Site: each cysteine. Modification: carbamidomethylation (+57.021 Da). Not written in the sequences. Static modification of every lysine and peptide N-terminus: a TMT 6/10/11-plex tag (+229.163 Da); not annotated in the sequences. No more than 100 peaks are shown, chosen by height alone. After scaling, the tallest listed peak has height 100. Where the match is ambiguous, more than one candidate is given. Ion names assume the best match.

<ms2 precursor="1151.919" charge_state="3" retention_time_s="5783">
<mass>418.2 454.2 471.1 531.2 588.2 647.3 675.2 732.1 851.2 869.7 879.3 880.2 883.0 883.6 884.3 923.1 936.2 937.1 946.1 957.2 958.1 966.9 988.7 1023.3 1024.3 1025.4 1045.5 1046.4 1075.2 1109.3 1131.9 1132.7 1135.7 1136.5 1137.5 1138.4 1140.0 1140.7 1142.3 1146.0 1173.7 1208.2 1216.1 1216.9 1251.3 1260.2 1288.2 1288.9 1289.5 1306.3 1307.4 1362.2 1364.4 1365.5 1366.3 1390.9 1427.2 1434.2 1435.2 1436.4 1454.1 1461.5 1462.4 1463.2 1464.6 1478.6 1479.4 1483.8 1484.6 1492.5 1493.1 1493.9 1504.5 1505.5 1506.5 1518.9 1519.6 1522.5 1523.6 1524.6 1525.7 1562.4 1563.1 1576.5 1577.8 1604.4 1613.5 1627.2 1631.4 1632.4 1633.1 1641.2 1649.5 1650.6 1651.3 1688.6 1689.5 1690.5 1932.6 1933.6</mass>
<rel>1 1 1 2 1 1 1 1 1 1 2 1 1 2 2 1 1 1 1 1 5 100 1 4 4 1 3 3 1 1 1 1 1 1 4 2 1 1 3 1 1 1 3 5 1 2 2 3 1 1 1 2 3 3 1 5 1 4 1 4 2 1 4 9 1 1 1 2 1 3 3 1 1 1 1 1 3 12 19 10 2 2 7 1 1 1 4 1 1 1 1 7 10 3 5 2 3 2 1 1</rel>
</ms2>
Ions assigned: y18^2 966.9 | y19^2 1024.3 | y23^2 1216.1 | y25^2 1288.2 | y28^2 1434.2 | y29^2 1462.4 | b14 1522.5 | b19^2 1045.5 | b21^2 1137.5 | b28^2 1492.5
Best match: TSLGSGFGSPSVTDSRPLNPSAYSSSTLPAQR
Posterior probability: 99%
Modified residues: only the fixed ones | Calculated mass: 3452.7375 Da | Share of listed intensity explained: 42% | Bond coverage: 9 of 31 | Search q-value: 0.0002 | Organism: Mus musculus | Observed mass: 3452.735 Da

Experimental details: The sample was obtained from Mus musculus. Cleaved with trypsin. Fragmentation type: CID. Expect fragment mass errors of up to 0.5 m/z.